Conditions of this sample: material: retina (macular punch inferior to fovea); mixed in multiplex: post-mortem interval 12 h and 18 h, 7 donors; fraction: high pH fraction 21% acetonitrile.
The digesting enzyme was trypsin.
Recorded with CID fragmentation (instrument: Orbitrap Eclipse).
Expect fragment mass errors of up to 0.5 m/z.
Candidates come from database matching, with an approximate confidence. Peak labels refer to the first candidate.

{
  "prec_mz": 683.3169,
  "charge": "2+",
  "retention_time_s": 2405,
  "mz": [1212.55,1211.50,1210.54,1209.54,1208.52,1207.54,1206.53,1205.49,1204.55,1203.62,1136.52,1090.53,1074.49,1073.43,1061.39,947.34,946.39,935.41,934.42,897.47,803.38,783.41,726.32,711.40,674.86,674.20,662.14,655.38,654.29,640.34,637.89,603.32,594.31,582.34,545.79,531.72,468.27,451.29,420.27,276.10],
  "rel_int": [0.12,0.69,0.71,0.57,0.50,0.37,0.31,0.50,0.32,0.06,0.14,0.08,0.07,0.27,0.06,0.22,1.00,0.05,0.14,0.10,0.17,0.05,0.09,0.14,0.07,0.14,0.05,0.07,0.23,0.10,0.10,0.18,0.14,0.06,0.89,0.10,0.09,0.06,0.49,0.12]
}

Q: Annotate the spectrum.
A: 276.10 (y2) | 726.32 (y5) | 946.39 (y7) | 420.27 (b1) | 640.34 (b3) | 803.38 (b4) | 934.42 (b5) | 1090.53 (b6) | 545.79 (b6^2+) | 594.31 (b7^2+) | 1073.43 (b6-NH3) | 674.20 (precursor-H2O^2+) | 935.41 (b5 M+1) | 947.34 (y7 M+1) | 1074.49 (b6-NH3 M+1)

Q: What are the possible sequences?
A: [TMTpro]-DGYYMRPC[Carbamidomethyl], secure, 99%